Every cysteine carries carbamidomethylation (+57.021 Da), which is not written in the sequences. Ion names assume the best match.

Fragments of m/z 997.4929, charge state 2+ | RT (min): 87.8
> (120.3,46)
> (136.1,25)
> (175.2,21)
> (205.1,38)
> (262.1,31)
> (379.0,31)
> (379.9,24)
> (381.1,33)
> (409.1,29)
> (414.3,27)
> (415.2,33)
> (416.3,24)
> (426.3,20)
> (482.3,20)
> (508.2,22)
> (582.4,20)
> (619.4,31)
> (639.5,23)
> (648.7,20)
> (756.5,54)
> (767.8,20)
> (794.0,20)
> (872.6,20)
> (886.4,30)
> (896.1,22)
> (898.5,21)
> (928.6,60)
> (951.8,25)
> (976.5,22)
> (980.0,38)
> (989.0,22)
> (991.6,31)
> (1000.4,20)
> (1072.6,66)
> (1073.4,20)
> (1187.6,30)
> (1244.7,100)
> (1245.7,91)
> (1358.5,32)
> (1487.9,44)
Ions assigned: 175.2 [y1], 756.5 [y6], 928.6 [y8], 1072.6 [y10], 1187.6 [y11], 1244.7 [y12], 205.1 [b2], 262.1 [b3], 409.1 [b4], 619.4 [b6-H2O], 508.2 [b5 or y9++], 120.3 [imm(F)], 1245.7 [y12 M+1]
Sequence: GFGFVELGDGSGDAFLHIR, 0.99
PTMs: none
Molecular formula: C91H132N24O27
Calculated mass: 1992.9694 Da
Error: +0.9 ppm
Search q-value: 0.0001
Stretches of unproven order: G1-F2, V5-L7, G10-S11, G12-D13, A14-I18

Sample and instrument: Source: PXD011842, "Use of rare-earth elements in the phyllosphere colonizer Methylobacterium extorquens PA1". Origin (species): Methylorubrum extorquens PA1. Sample conditions: strain: PA1; material: bacterial cells; setting: in planta (Arabidopsis thaliana phyllosphere). Peptides were generated by digestion with trypsin. Run on Orbitrap Fusion, fragmented with HCD. Fragment tolerance: 0.5 m/z.